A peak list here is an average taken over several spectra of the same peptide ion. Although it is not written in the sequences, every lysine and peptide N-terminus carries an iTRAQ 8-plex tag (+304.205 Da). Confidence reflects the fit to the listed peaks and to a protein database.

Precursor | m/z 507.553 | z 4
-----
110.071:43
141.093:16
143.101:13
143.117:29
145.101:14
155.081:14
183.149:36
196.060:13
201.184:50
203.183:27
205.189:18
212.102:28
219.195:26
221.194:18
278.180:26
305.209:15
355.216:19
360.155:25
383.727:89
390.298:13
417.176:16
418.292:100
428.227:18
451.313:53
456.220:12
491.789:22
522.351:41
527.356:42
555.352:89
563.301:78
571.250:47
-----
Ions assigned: {"y1": 451.313, "y2": 522.351, "b1": 418.292, "b2": 555.352, "b2++": 278.180, "b4++": 355.216, "b5++": 383.727, "b8++": 563.301, "a1": 390.298, "a2": 527.356, "int. PG": 155.081, "int. PGG": 212.102, "int. PFD": 360.155, "int. GPFD": 417.176, "int. PGGPF": 456.220, "int. PGGPFD": 571.250, "immonium H": 110.071, "whole tag": 305.209}
Sequence: LHPGGPFDPLGLAK
Confidence: 99%
Also possible: -
Mods: only the fixed ones | Calculated monoisotopic mass: 2026.1825 Da | Backbone bonds with an ion: 7 of 13 | Species: Arabidopsis thaliana | Order not fixed by the main ion series: P3-G4, P6-D8, P9-L12

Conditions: Taxonomy: Arabidopsis thaliana. MS/MS fragmentation: HCD.